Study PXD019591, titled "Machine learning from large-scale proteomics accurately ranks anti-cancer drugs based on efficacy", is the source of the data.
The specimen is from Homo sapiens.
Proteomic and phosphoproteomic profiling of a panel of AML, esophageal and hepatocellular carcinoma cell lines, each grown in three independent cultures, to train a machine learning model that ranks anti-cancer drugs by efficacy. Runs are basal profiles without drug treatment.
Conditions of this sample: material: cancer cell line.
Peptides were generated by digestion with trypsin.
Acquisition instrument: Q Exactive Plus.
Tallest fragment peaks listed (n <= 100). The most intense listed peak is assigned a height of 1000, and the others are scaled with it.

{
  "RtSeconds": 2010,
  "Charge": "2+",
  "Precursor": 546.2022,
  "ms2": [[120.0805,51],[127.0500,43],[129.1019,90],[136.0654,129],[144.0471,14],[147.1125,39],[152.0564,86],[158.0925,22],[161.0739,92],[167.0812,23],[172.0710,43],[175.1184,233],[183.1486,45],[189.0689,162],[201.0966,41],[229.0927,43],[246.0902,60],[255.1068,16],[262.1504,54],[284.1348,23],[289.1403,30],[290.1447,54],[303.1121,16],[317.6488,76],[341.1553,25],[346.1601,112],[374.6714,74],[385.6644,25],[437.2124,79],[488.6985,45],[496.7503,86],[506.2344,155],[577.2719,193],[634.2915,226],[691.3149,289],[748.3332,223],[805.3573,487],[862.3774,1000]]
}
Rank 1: MGGGGGAS(+79.97)FDR - high, 99%
Matched intensity: 83%; Taxon: Homo sapiens; Peptide ends: one end was not made by the enzyme; Order not shown by the fragments: M1-G2, G5-S8
Identified fragments: 862.3774 y10-H3PO4; 805.3573 y9-H3PO4; 691.3149 y7-H3PO4; 175.1184 y1; 634.2915 y6-H3PO4; 748.3332 y8-H3PO4; 577.2719 y5-H3PO4; 189.0689 b2; 506.2344 y4-H3PO4; 346.1601 y7-H3PO4++; 161.0739 a2; 437.2124 y3; 317.6488 y6-H3PO4++; 374.6714 y8-H3PO4++; 246.0902 b3; 290.1447 y2; 120.0805 imm(F); 172.0710 int. GGG; 229.0927 int. GGGG; 289.1403 y5-H3PO4++; 158.0925 y1-NH3; 303.1121 b4